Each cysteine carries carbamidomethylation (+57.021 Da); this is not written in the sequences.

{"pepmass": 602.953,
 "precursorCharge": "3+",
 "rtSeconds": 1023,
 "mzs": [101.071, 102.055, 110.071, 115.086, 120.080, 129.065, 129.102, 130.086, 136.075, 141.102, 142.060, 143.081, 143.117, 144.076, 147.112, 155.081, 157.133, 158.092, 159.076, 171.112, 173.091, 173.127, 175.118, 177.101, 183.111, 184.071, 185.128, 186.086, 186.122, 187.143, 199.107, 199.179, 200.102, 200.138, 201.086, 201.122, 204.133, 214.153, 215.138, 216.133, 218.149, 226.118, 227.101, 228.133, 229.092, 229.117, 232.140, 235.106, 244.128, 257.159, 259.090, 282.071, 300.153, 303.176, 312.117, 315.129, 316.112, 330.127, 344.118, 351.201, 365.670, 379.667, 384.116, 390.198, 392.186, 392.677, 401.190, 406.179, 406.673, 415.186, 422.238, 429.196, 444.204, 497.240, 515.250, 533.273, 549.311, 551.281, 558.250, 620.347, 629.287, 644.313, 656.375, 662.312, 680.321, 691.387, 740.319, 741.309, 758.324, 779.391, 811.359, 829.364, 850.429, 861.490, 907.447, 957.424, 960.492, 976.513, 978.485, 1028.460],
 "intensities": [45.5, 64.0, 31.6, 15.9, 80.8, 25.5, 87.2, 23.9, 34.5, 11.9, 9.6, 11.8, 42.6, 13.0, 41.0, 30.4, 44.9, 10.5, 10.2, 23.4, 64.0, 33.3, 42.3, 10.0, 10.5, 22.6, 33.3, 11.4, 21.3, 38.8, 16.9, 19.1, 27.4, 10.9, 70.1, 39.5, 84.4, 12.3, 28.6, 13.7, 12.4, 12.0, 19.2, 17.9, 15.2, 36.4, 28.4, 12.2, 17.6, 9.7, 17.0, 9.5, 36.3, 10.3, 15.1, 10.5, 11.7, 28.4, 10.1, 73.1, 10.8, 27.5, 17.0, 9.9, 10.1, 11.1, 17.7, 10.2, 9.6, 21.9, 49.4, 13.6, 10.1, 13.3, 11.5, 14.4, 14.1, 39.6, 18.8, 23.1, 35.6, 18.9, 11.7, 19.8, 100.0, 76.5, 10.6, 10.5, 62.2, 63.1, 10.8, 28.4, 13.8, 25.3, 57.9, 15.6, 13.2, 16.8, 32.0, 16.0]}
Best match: AEDKANEAAGAVEEAFGK (almost certain, 99%)
Modified residues: none
Monoisotopic mass: 1805.8432 Da
Measured neutral mass: 1805.837 Da
Order not fixed by the main ion series: A1-E2, A5-N6
Interpreted peaks: 101.071 (int AG-CO), 102.055 (Imm-E), 115.086 (int AA-CO), 120.080 (Imm-F), 129.065 (int AG), 129.102 (y1-H2O), 130.086 (y1-NH3), 143.081 (int AA), 143.117 (int AV-CO), 147.112 (y1), 158.092 (int AN-CO), 171.112 (int AV), 173.091 (a2), 186.086 (int AN), 186.122 (y2-H2O), 200.102 (int AAG), 200.138 (int KA), 201.086 (b2), 201.122 (int VE-CO), 204.133 (y2), 216.133 (int DK-CO), 228.133 (int GAV), 229.117 (int VE), 244.128 (int DK), 259.090 (int EE), 300.153 (int AVE), 312.117 (int EEA-H2O), 315.129 (int ANE), 316.112 (b3), 330.127 (int EEA), 351.201 (y3), 379.667 (b7(2+)), 390.198 (y7(2+)), 406.179 (b8-H2O(2+)), 406.673 (b8-NH3(2+)), 415.186 (b8(2+)), 422.238 (y4), 429.196 (int AVEE), 444.204 (b4), 533.273 (y5-H2O), 551.281 (y5), 629.287 (b6), 662.312 (y6-H2O), 680.321 (y6), 740.319 (b7-H2O), 741.309 (b7-NH3), 758.324 (b7), 779.391 (y7), 811.359 (b8-H2O), 829.364 (b8), 850.429 (y8), 907.447 (y9), 957.424 (b10), 978.485 (y10), 1028.460 (b11)

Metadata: Proteins were subjected to digestion with trypsin. The instrument in this experiment was Q Exactive HF; ions were fragmented by HCD.